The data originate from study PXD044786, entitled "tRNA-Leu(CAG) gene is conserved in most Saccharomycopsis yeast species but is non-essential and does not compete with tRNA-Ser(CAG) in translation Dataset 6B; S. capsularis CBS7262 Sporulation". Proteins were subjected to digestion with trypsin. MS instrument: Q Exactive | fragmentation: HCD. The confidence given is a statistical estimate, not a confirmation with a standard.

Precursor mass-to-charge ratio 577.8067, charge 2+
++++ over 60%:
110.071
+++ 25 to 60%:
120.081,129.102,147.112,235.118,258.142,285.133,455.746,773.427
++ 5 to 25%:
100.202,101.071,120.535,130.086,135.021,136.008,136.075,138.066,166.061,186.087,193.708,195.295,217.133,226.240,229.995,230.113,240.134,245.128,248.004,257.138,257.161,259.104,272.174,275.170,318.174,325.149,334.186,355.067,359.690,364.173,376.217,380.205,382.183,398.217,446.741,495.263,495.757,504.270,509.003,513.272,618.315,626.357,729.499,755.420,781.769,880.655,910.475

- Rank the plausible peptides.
  FPHFIHTQK [high]

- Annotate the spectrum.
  {"Imm-H": 110.071, "y7 2+": 455.746, "Imm-F": 120.081, "y6": 773.427, "y1-H2O": 129.102, "int. PH": 235.118, "int. HF": 285.133, "y1": 147.112, "y2-NH3": 258.142, "y8 2+": 504.270, "y7": 910.475, "a2": 217.133, "y1-NH3": 130.086, "y5": 626.357, "y4-H2O": 495.263, "y7-H2O 2+": 446.741, "b3": 382.183, "y4 2+": 257.138, "int. HFI": 398.217, "y3": 376.217, "y4": 513.272, "y2": 275.170, "y2-H2O": 257.161, "b2": 245.128, "b3-H2O": 364.173, "Imm-Q": 101.071, "int. TQ": 230.113, "b8-H2O 2+": 495.757, "y6-H2O": 755.420}

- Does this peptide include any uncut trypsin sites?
  No.

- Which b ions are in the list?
  b2 and b3.

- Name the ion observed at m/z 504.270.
  At m/z 504.270 the ion is y8 2+, which denotes the last 8 residues (PHFIHTQK), charge 2+.

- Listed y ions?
  y1, y2, y3, y4, y5, y6, y7 and y8.